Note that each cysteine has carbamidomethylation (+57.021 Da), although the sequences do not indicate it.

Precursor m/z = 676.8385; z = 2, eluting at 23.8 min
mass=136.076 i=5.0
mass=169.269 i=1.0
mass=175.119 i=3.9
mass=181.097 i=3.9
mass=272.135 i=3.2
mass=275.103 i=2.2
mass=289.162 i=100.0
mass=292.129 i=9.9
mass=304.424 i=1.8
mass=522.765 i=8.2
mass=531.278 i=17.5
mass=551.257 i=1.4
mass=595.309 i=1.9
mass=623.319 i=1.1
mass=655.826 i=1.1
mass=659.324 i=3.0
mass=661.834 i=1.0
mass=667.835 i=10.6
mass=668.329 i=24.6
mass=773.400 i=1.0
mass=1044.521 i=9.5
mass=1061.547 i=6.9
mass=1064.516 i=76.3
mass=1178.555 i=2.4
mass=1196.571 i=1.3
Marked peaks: {"175.12": "y1", "289.16": "y2", "551.26": "y4", "1061.55": "y9", "531.28": "y9++", "595.31": "y10++", "292.13": "b2", "1064.52": "b9", "1178.56": "b10", "272.14": "y2-NH3", "1044.52": "y9-NH3", "522.77": "y9-NH3++", "275.10": "b2-NH3", "667.84": "prec-H2O++", "668.33": "prec-NH3++", "136.08": "Imm-Y"}
Best candidate: YQPASVRFDNR
Est. probability: 99%
Elemental formula: C59H89N19O18
Calculated mass: 1351.6633 Da
Intensity explained: 95%
Bond coverage: 5 of 10
Neutral mass: 1351.662 Da

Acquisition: Sample conditions: run type: standard. Frag. method: HCD. The sample consists of synthetic peptides.